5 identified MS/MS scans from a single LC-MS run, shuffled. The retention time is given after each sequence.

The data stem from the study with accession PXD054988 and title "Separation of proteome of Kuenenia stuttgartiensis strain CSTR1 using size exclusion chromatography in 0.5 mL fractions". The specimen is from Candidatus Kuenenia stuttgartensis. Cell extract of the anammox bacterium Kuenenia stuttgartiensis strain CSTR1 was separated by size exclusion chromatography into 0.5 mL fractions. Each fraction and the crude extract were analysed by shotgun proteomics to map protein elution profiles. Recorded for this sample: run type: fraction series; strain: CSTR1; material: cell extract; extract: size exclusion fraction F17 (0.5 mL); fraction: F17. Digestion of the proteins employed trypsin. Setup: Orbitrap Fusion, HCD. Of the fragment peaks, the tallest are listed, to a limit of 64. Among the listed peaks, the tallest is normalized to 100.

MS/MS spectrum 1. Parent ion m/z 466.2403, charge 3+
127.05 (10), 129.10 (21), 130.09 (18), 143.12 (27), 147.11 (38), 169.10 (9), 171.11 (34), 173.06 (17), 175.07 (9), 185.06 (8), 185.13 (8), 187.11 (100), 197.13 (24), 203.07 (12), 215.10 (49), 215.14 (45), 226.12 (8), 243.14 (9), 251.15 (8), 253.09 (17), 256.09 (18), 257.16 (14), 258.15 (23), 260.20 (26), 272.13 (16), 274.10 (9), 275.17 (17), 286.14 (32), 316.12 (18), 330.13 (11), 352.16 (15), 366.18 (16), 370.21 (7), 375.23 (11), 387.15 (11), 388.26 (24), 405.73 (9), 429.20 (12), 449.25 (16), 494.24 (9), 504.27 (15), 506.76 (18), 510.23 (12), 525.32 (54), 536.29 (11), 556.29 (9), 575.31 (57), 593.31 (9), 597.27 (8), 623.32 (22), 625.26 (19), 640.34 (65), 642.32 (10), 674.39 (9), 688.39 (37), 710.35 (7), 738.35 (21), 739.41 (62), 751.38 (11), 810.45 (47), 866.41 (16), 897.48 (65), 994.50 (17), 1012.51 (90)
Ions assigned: y1 at 147.11, y2 at 275.17, y3 at 388.26, y4 at 525.32, y5 at 640.34, y6 at 739.41, y6++ at 370.21, y7 at 810.45, y7++ at 405.73, y8 at 897.48, y8++ at 449.25, y9 at 1012.51, y9++ at 506.76, y10++ at 556.29, y12++ at 642.32, b2 at 171.11, b3 at 286.14, y1-H2O at 129.10, y1-NH3 at 130.09, y2-H2O at 257.16, y5-NH3 at 623.32, y9-H2O at 994.50, a2 at 143.12, a3 at 258.15, internal GD at 173.06, internal DS-CO at 175.07, internal DS-H2O at 185.06, internal DV-CO at 187.11, internal DS at 203.07, internal DV at 215.10, internal HL at 251.15, internal DH at 253.09, internal DSA-H2O at 256.09, internal GDV at 272.13, internal DSA at 274.10, internal DVD at 330.13, internal VDH at 352.16, internal DHL at 366.18, internal GDVD at 387.15, internal DHLQ at 494.24
Leading candidate: LGDVDSAVDHLQK
Certainty: 0.99
RT: 19.2 min

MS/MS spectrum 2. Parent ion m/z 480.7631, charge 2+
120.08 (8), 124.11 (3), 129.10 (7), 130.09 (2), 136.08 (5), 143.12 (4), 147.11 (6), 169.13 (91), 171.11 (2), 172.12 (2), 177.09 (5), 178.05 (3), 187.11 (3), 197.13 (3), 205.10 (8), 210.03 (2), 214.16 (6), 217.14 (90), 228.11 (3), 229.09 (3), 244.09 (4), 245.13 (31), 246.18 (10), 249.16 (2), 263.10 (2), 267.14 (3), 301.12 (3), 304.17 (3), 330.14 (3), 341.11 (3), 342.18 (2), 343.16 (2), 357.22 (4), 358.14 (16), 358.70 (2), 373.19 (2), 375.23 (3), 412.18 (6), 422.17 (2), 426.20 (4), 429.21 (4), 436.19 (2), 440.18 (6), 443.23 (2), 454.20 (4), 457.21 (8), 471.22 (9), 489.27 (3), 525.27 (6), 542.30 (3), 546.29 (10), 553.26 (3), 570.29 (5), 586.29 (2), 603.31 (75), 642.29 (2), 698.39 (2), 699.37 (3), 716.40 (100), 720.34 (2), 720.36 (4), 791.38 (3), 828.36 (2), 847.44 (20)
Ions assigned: y1 at 147.11, y2 at 246.18, y3 at 375.23, y4 at 489.27, y5 at 546.29, y6 at 603.31, y7 at 716.40, y7++ at 358.70, y8 at 847.44, b2 at 245.13, y1-H2O at 129.10, y1-NH3 at 130.09, y3-H2O at 357.22, y6-NH3 at 586.29, y7-H2O at 698.39, y7-NH3 at 699.37, a2 at 217.14, internal IG-CO at 143.12, internal IG at 171.11, internal GGN at 229.09, internal NE at 244.09, internal GNE at 301.12, internal IGGN at 342.18, internal NEV at 343.16, internal GGNE at 358.14
Leading candidate: LMIGGNEVK
Certainty: 0.99
RT: 19.0 min

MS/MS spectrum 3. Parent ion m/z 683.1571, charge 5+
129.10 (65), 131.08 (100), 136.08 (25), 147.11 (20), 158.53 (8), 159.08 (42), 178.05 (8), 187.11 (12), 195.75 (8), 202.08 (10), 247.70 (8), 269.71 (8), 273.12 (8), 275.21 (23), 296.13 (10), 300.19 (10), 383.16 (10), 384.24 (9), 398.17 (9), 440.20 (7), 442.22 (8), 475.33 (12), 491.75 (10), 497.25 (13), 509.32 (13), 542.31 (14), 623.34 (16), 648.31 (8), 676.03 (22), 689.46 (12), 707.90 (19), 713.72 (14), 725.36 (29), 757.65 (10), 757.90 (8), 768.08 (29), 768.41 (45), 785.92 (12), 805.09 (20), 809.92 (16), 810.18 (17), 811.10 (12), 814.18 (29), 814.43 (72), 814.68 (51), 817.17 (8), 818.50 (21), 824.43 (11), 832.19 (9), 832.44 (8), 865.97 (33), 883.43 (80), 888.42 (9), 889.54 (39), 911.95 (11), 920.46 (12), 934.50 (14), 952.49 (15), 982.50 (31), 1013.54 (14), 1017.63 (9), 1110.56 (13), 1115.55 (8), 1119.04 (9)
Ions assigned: y1 at 147.11, y2 at 275.21, y4 at 475.33, y6 at 689.46, y7 at 818.50, y8 at 889.54, y9 at 1017.63, y9++ at 509.32, y13++ at 707.90, y17++ at 865.97, y18++ at 934.50, y18+++ at 623.34, y20++ at 1013.54, y20+++ at 676.03, y21+++ at 713.72, y22+++ at 768.08, b2 at 159.08, b3 at 273.12, b5 at 542.31, b7 at 768.41, b8 at 883.43, b8++ at 442.22, b9 at 982.50, b9++ at 491.75, b10 at 1110.56, b17++ at 920.46, y1-H2O at 129.10, b17-NH3++ at 911.95, a2 at 131.08, internal NLR at 384.24, internal PAND at 398.17, imm. Y at 136.08
Leading candidate: SANLRPEDVQYISAHGTGTPANDKAETISIKK
Certainty: 0.99
RT: 21.5 min

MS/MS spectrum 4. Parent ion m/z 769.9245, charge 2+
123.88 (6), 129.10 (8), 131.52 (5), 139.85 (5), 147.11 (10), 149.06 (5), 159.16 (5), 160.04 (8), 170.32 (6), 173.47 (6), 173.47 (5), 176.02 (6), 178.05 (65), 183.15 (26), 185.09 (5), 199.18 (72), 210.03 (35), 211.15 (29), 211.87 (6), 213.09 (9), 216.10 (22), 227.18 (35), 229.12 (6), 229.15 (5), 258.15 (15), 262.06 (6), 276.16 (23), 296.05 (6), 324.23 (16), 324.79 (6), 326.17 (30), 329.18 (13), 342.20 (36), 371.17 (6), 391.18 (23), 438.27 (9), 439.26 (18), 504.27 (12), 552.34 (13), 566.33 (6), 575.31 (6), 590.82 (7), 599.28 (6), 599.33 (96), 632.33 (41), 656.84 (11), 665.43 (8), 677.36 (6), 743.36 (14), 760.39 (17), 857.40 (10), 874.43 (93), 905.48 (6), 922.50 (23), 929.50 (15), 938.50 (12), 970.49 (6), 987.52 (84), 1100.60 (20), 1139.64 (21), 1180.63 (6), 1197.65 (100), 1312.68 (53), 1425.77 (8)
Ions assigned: y1 at 147.11, y2 at 276.16, y3 at 391.18, y4 at 504.27, y5 at 575.31, y6 at 632.33, y7 at 760.39, y8 at 874.43, y9 at 987.52, y10 at 1100.60, y11 at 1197.65, y11++ at 599.33, y12 at 1312.68, y12++ at 656.84, y13 at 1425.77, b2 at 227.18, b3 at 342.20, b4 at 439.26, b5 at 552.34, b6 at 665.43, y1-H2O at 129.10, y2-H2O at 258.15, y7-NH3 at 743.36, y8-NH3 at 857.40, y9-NH3 at 970.49, y11-NH3 at 1180.63, y11-NH3++ at 590.82, a2 at 199.18, internal PL-CO at 183.15, internal DP-CO at 185.09, internal PL at 211.15, internal DP at 213.09, internal LD at 229.12, internal PLL at 324.23, internal LDP at 326.17, internal NQGA at 371.17, internal PLLN at 438.27, internal PLLNQ at 566.33
Leading candidate: ILDPLLNQGAIDEK
Certainty: 0.99
RT: 26.6 min

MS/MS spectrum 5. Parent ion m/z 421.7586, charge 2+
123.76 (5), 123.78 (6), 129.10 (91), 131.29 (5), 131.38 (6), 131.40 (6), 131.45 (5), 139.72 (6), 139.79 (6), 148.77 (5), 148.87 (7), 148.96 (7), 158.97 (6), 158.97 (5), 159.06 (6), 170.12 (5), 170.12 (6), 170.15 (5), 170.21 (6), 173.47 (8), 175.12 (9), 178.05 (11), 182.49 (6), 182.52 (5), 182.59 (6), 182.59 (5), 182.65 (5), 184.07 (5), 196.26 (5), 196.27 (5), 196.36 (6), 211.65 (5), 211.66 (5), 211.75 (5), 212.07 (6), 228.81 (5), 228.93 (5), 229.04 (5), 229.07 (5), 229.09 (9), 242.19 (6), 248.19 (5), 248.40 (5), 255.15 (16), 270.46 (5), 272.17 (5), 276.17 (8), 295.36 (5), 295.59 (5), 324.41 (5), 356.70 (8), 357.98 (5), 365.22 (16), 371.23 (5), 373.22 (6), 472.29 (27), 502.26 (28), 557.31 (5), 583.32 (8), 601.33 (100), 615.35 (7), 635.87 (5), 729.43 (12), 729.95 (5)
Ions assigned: y1 at 175.12, y2 at 272.17, y3 at 373.22, y4 at 472.29, y5 at 601.33, y6 at 729.43, y6++ at 365.22, b2 at 242.19, b3 at 371.23, y2-NH3 at 255.15, y5-H2O at 583.32, y6-NH3++ at 356.70
Leading candidate: LKEVTPR
Certainty: 0.99
RT: 12.5 min